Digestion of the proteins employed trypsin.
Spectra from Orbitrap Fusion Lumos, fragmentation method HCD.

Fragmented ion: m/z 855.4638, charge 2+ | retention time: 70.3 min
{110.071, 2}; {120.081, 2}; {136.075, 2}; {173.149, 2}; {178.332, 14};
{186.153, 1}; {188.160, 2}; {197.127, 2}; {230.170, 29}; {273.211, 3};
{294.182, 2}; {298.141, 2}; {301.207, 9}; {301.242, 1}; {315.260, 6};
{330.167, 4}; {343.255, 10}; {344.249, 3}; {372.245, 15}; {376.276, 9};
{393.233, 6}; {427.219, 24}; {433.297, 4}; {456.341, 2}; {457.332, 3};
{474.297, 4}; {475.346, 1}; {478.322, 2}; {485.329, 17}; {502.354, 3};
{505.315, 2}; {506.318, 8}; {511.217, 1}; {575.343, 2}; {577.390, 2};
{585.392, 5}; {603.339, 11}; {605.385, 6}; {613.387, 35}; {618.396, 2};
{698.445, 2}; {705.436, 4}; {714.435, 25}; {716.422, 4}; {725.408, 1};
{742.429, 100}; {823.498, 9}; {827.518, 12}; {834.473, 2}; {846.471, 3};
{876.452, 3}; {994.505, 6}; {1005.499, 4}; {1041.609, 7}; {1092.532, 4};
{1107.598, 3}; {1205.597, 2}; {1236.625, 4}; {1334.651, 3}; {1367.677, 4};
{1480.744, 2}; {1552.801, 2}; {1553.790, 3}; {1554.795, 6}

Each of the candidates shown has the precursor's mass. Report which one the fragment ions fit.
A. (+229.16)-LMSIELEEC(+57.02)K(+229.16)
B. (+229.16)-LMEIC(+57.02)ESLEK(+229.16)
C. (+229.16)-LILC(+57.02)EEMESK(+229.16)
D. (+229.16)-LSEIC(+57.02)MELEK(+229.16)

B, sequence (+229.16)-LMEIC(+57.02)ESLEK(+229.16). The number of matched b and y ions is 6 for A, 18 for B, 5 for C and 8 for D.

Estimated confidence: near certain, 99%
Matched peaks: 230.170 (cleaved tag) | 603.339 (b3) | 343.255 (b1) | 376.276 (y1) | 994.505 (y6) | 315.260 (a1) | 705.436 (y4) | 1367.677 (y9) | 1092.532 (b7) | 1005.499 (b6) | 1236.625 (y8) | 716.422 (b4) | 474.297 (b2) | 1107.598 (y7) | 846.471 (p-H2O²⁺) | 1334.651 (b9) | 876.452 (b5) | 575.343 (a3) | 505.315 (y2) | 1205.597 (b8) | 618.396 (y3) | 834.473 (y5)